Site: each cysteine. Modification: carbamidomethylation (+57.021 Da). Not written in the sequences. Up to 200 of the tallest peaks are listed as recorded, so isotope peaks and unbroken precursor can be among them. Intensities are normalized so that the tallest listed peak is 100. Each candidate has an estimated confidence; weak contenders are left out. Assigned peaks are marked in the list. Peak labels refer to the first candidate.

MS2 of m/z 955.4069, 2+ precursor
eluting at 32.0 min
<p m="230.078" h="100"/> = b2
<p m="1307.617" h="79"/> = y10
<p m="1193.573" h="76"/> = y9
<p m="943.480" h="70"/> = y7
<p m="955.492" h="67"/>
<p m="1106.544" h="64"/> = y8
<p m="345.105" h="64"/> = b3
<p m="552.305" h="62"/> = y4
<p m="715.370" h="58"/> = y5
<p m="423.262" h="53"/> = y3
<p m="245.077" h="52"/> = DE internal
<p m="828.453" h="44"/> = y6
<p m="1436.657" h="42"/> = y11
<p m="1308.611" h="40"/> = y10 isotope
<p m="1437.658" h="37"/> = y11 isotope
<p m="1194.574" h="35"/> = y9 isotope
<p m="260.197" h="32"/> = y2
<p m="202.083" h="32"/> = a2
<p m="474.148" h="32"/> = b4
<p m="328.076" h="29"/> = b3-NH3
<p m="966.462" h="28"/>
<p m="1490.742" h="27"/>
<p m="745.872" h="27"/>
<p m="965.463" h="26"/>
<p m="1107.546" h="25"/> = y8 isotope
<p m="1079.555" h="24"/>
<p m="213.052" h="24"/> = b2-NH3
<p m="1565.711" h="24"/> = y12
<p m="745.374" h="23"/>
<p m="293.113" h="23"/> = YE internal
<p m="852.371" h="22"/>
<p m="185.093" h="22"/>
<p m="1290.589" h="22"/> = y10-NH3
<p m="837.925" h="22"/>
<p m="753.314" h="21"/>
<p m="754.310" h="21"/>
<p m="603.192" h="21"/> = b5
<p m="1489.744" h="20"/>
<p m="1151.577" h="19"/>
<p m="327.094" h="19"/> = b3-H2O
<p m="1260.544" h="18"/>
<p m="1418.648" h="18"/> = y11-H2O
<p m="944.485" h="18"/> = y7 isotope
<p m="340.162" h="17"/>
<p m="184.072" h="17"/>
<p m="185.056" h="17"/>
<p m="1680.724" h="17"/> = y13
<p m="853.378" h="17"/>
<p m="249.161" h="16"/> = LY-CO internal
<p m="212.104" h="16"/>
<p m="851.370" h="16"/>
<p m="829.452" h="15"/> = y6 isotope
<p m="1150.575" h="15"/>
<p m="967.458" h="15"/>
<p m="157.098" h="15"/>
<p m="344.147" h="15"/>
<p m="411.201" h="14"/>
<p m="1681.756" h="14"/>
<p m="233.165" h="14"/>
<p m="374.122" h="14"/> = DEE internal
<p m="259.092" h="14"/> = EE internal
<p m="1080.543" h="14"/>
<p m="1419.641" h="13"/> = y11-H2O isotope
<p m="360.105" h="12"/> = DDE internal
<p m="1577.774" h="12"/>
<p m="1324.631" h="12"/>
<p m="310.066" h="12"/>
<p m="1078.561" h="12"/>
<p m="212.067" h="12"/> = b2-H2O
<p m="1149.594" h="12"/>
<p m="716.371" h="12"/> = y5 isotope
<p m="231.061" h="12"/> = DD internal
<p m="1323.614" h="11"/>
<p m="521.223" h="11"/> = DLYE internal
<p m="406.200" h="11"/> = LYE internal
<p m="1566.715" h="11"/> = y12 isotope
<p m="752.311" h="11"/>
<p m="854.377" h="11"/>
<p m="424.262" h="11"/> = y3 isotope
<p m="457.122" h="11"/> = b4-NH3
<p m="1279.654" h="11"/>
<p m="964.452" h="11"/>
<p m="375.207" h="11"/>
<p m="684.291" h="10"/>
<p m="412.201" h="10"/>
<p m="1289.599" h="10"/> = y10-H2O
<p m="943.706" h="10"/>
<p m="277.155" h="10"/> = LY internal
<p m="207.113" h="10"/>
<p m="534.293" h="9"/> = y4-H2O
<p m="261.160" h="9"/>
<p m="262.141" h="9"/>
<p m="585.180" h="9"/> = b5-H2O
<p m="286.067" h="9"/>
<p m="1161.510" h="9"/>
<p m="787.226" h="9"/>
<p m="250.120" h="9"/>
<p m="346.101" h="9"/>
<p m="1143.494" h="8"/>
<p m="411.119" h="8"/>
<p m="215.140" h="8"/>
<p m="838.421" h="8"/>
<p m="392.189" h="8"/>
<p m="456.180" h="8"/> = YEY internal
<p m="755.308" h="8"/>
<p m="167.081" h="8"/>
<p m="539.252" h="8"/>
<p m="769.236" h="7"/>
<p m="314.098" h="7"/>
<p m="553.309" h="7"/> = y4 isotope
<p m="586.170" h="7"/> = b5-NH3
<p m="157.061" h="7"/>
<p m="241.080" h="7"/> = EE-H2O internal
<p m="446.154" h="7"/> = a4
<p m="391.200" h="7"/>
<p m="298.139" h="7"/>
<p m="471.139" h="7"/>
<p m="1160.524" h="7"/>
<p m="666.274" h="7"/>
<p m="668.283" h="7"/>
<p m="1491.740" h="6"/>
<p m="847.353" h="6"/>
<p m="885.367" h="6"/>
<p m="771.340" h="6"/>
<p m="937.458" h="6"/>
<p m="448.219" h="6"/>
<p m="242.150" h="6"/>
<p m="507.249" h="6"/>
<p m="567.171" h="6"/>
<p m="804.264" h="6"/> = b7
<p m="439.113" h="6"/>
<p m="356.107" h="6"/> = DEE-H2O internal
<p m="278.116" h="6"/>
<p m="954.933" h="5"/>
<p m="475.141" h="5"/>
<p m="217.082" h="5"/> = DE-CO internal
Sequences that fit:
- NDDEENSYDLYEYIK (firm, 99%)
Elemental formula: C83H116N18O34; Theoretical neutral mass: 1908.7901 Da; Intensity explained: 59%; Order not fixed by the main ion series: N1-D2, I14-K15

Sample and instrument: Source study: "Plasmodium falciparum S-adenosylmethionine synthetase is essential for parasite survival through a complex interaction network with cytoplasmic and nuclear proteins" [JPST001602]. Conditions of this sample: organism: Plasmodium falciparum; strain: NF54; extract: streptavidin pull-down of biotinylated proteins; method: nanoLC-MS/MS Orbitrap Exploris 480 DDA positive mode. The proteins had been digested by trypsin. MS2 fragmentation method: HCD.